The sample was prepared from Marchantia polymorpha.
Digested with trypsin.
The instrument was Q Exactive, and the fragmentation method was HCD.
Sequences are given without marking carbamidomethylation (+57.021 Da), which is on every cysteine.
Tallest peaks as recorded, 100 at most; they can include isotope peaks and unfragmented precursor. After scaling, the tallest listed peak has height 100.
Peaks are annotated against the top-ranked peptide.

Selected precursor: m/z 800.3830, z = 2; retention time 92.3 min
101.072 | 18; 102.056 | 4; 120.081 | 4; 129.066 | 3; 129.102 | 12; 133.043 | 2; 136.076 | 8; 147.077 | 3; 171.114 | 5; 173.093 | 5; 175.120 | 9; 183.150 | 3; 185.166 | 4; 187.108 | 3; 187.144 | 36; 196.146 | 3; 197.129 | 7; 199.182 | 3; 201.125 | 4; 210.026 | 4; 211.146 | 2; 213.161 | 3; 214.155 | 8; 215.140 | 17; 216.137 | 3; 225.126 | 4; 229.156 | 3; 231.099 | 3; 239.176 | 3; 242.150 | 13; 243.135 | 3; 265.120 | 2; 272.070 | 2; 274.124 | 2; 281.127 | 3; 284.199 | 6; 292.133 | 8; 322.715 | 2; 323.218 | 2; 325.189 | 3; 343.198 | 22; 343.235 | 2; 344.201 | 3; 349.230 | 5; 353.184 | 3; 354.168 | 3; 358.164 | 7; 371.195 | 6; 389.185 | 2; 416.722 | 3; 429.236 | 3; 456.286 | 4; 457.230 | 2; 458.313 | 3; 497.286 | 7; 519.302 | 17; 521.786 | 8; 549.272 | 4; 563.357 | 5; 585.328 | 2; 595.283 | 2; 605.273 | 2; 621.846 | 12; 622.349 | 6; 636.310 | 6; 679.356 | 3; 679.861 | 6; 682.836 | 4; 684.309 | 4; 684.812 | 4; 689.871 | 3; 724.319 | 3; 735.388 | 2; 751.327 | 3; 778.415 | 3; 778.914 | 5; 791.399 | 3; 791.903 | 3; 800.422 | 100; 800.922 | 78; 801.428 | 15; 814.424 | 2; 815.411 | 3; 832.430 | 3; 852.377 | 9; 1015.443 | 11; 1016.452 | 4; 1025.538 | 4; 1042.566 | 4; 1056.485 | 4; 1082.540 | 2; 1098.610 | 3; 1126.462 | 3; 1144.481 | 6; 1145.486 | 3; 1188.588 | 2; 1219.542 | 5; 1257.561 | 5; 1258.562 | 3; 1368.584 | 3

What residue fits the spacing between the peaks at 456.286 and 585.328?
Here the gap is 129.042, a match for glutamate (E) with its residue mass of 129.043.

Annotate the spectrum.
101.072 = imm(Q), 102.056 = imm(E), 133.043 = imm(C(cam)), 136.076 = imm(Y), 187.144 = a2, 197.129 = b2-H2O, 215.140 = b2, 274.124 = y2-H2O, 292.133 = y2, 325.189 = b3-H2O, 343.198 = b3, 344.201 = b3 13C, 353.184 = QLE-H2O internal, 371.195 = QLE internal, 456.286 = b4, 549.272 = y4, 585.328 = b5, 636.310 = y5, 684.309 = y11-H2O²⁺, 684.812 = y11-NH3²⁺, 751.327 = y6, 852.377 = y7, 1015.443 = y8, 1016.452 = y8 13C, 1126.462 = y9-H2O, 1144.481 = y9, 1145.486 = y9 13C, 1257.561 = y10, 1258.562 = y10 13C, 1368.584 = y11-NH3

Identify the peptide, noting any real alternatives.
  TIQLEYTDSKECL | 99%

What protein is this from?
PCI domain-containing protein (AXG93_4170s1120, A0A176VMY3), residues 671 to 683.

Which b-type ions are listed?
b2, b3, b4 and b5.

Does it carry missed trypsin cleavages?
The sequence shows 1: after K10.

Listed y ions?
y2, y4, y5, y6, y7, y8, y9 and y10.